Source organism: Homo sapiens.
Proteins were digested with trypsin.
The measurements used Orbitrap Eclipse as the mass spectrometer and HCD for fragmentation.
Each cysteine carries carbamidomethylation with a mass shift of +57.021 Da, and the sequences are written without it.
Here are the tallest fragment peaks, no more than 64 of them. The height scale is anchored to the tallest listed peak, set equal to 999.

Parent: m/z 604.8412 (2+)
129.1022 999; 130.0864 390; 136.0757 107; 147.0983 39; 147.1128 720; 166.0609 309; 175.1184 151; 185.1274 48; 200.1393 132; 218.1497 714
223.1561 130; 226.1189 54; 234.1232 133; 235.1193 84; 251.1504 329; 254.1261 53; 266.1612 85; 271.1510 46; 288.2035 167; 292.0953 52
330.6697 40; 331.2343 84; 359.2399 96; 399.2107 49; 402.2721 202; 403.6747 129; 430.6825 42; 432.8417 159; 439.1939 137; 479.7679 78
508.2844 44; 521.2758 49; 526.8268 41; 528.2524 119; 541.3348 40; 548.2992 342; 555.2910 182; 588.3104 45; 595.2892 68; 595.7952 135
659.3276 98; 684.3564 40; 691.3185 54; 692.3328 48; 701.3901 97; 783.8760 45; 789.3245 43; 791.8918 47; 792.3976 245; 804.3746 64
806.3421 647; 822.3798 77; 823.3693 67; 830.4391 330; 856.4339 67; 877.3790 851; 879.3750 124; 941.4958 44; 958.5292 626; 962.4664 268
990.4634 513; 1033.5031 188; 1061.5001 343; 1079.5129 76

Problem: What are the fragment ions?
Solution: 175.1184 is y1, 223.1561 is a2, 251.1504 is b2, 359.2399 is y3, 479.7679 is y8++, 508.2844 is b4, 548.2992 is y9++, 588.3104 is y5, 701.3901 is y6, 830.4391 is y7, 941.4958 is y8-NH3, 958.5292 is y8

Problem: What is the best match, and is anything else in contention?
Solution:
1. IHKELNDLAR (99%)

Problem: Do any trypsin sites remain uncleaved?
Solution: The number of missed sites is 1: after K3.